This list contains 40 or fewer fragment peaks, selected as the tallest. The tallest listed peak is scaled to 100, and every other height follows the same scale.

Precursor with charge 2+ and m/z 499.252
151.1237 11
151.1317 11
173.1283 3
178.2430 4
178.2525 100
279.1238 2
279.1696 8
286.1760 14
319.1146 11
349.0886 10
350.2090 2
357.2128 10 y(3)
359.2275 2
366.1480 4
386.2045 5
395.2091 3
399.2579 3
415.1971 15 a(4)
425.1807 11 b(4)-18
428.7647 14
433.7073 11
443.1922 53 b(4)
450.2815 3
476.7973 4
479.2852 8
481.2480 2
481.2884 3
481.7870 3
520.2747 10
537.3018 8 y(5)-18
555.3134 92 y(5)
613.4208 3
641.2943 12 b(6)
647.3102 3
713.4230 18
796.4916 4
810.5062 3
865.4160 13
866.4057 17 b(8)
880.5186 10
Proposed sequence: [Gln->pyro-Glu]-QPSFPTPQL
Confidence: 90%
PTMs: cyclisation to pyroglutamate on the N-terminus
Calculated mass: 996.4916 Da
Source protein: Bromo adjacent homology domain-containing 1 protein (BAHD1, Q8TBE0)
Protein positions: 344-352
Organism: Homo sapiens
Observed mass: 996.489 Da
Order not shown by the fragments: Q1-F4, P5-T6, P7-Q8

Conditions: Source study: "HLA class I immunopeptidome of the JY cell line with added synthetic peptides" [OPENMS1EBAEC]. The sample derives from Homo sapiens. Conditions of this sample: strain: JY cell line. The peptides were analyzed without enzymatic digestion. Fragmentation: CID.